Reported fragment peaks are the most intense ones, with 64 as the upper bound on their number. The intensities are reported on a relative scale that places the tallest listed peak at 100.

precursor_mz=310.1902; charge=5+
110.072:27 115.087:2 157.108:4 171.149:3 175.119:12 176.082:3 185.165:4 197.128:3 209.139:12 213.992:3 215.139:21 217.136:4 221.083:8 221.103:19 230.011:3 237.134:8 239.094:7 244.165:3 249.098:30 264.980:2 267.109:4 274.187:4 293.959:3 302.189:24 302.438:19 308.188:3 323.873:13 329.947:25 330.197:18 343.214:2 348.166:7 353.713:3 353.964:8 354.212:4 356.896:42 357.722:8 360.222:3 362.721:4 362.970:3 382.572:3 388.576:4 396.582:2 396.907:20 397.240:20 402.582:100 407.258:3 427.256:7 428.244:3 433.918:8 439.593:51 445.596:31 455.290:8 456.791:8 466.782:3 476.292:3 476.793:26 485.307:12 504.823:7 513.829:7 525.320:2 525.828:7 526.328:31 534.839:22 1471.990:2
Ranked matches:
1. VLEHVVRVNARVR 0.99
Calculated monoisotopic mass: 1545.9216 Da; Share of listed intensity explained: 55%; Precursor neutral mass: 1545.915 Da; Order not fixed by the main ion series: V1-L2, V6-R7, N9-R11
Annotation:
110.072 Imm-H
157.108 y1-H2O
175.119 y1
185.165 a2
209.139 int(HV-CO)
237.134 int(HV)
249.098 int(EH-H2O)
267.109 int(EH)
274.187 y2
308.188 y5(2+)
323.873 y8(3+)
330.197 b6-H2O(2+)
356.896 y9(3+)
357.722 y6(2+)
402.582 y10(3+)
427.256 y7-NH3(2+)
445.596 y11(3+)
466.782 b8(2+)
476.793 y8-NH3(2+)
485.307 y8(2+)
526.328 y9-NH3(2+)
534.839 y9(2+)

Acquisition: The sample was sourced from Homo sapiens. Digestion enzyme: trypsin. Fragmentation = HCD.